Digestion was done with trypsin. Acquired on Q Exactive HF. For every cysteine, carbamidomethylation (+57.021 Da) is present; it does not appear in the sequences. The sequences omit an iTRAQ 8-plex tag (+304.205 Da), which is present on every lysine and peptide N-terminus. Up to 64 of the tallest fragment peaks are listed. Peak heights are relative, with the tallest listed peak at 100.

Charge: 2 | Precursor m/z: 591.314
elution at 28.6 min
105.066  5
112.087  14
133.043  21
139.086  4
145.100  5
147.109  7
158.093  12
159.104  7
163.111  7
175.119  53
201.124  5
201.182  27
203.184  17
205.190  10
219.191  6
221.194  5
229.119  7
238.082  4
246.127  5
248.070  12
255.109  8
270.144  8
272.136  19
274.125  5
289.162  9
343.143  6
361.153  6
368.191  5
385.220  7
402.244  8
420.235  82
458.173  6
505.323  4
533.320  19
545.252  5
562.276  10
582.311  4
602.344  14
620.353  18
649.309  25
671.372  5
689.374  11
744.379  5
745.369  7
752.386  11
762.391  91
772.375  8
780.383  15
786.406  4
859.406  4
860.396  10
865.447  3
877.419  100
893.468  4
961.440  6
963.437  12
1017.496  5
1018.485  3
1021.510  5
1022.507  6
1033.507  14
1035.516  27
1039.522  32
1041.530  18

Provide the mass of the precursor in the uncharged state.
Mass (neutral) 1180.613 Da, computed as (m/z − 1.00728) × 2.

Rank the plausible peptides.
1. DISCLNR (99%)

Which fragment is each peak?
112.087	R-17 immonium
133.043	C(cam) immonium
158.093	y1-17
175.119	y1
201.124	internal-IS
248.070	internal-SC
272.136	y2-17
289.162	y2
343.143	internal-ISC-18
361.153	internal-ISC
385.220	y3-17
402.244	y3
420.235	b1
505.323	a2
533.320	b2
545.252	y4-17
562.276	y4
582.311	p-18^2
602.344	b3-18
620.353	b3
649.309	y5
744.379	y6-18
745.369	y6-17
752.386	a4
762.391	y6
780.383	b4
893.468	b5

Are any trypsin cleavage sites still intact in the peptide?
Missed cleavages: none.

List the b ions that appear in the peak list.
b1, b2, b3, b4 and b5.

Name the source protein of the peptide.
Mitochondrial import inner membrane translocase subunit TIM50 (A0A8C2S4Z7), residues 367 to 373; number of other genes with the same peptide: 5.